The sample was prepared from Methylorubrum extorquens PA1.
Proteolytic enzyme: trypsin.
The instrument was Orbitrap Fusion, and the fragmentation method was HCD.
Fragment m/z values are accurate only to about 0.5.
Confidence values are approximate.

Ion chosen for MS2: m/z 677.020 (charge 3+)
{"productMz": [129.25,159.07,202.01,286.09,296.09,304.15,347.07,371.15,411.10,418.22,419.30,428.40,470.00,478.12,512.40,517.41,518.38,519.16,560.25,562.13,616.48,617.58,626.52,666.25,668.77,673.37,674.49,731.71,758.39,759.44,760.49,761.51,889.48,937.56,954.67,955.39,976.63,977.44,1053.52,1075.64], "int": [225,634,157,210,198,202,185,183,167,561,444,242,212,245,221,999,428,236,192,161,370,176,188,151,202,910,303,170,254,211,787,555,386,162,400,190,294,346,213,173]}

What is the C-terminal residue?
R = arginine.

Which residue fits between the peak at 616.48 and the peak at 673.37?
The peaks are 56.89 apart, matching glycine (G) with residue mass 57.02.

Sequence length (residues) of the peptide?
Residue count: 20.

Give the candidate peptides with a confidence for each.
NSWGNKAPVVSESGVVATAR
Confidence in the match: almost certain

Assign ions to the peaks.
imm(W): 159.07
b2: 202.01
y3: 347.07
b3-NH3: 371.15
y4: 418.22
b8²⁺: 428.40
b9²⁺: 478.12
y5: 517.41
y5 M+1: 518.38
y6: 616.48
y6 M+1: 617.58
b12-H2O²⁺: 626.52
y7: 673.37
y7 M+1: 674.49
b7: 758.39
y8: 760.49
y9: 889.48
b9-NH3: 937.56
b9: 954.67
y10: 976.63
b10: 1053.52
y11: 1075.64

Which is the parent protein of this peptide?
Putative cytochrome c, putative exported protein (TK0001_0364, A0A2N9AHZ0), residues 385 to 404; number of other genes with the same peptide: 1.

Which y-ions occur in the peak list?
y3, y4, y5, y6, y7, y8, y9, y10 and y11.